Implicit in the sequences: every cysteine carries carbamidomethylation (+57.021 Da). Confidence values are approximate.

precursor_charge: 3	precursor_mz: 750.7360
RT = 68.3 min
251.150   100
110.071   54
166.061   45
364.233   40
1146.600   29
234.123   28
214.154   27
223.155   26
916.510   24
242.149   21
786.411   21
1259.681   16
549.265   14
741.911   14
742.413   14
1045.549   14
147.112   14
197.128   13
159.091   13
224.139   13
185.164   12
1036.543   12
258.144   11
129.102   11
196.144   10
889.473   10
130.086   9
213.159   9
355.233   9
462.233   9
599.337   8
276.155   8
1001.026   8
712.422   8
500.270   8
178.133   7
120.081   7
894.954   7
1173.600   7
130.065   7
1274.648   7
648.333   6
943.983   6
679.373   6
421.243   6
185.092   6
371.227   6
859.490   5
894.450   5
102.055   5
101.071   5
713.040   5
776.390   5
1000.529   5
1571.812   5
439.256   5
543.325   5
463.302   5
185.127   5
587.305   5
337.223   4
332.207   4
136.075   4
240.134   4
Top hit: IHLVSEPSITHFLQVSWEK (near certain)
Mods: none; Formula: C105H160N26O29; Calculated mass: 2249.1845 Da; Mass error: +0.8 ppm; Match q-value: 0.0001; Order not fixed by the main ion series: S5-E6, P7-I9
Identified fragments: 251.150 [b2] | 110.071 [imm H] | 364.233 [b3] | 214.154 [internal-LQ-CO] | 223.155 [a2] | 242.149 [internal-LQ] | 786.411 [y13^2] | 549.265 [y4] | 147.112 [y1] | 159.091 [imm W] | 185.164 [internal-LV-CO] | 1036.543 [y8] | 258.144 [y2-H2O] | 129.102 [y1-H2O] | 889.473 [y7] | 130.086 [y1-NH3] | 213.159 [internal-LV] | 462.233 [y3] | 276.155 [y2] | 1001.026 [y17^2+i] | 120.081 [imm F] | 894.954 [y15^2+i] | 1173.600 [y9] | 1274.648 [y10] | 648.333 [y5] | 943.983 [y16^2] | 679.373 [b6] | 185.092 [internal-PS] | 894.450 [y15^2] | 102.055 [imm E] | 101.071 [imm Q] | 713.040 [y18^3] | 776.390 [y6] | 1000.529 [y17^2] | 1571.812 [y13] | 463.302 [b4] | 587.305 [y9^2]

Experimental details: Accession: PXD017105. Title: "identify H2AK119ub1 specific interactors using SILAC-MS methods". Origin (species): Homo sapiens. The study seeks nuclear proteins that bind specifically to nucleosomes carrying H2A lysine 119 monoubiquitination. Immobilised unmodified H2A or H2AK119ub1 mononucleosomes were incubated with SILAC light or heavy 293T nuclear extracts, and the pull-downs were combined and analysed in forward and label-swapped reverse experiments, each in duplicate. Experimental condition: strain: HEK293T; material: nuclear extract pull-down; extract: mononucleosome pull-down, in-gel digest; bait: H2AK119ub1 mononucleosome and unmodified H2A mononucleosome mixed. Protease: trypsin. Tandem mass spectra were obtained on Q Exactive by means of HCD fragmentation.